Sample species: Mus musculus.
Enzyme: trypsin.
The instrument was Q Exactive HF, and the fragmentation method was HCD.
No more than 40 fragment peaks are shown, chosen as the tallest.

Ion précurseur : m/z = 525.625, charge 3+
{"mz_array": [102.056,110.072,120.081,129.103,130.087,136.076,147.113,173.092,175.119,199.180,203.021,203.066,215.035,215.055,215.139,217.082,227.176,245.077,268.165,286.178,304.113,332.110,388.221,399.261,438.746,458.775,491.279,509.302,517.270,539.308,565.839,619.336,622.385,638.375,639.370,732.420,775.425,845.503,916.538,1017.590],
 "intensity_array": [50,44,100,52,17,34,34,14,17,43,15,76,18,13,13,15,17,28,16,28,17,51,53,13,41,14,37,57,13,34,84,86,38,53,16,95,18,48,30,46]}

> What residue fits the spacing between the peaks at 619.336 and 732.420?
Gap: 113.084 | Match: leucine or isoleucine (L/I) | Residue mass: 113.084

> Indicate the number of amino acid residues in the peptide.
14 residues in total.

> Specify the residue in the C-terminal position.
The residue is lysine (K).

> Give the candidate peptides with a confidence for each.
SN(+0.98)EILTAIIQGMRK, 98%

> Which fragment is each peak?
  102.056 imm(E)
  129.103 y1-H2O
  130.087 y1-NH3
  147.113 y1
  173.092 internal TA
  199.180 internal IL-CO
  203.066 b2
  215.139 internal LT
  217.082 internal N(+0.98)E-CO
  227.176 internal IL
  245.077 internal N(+0.98)E
  268.165 internal LTA-H2O
  286.178 internal LTA
  304.113 a3
  332.110 b3
  399.261 internal ILTA
  458.775 y8^2
  491.279 y4
  509.302 y9^2
  565.839 y10^2
  619.336 y5
  622.385 y11^2
  732.420 y6
  845.503 y7
  916.538 y8
  1017.590 y9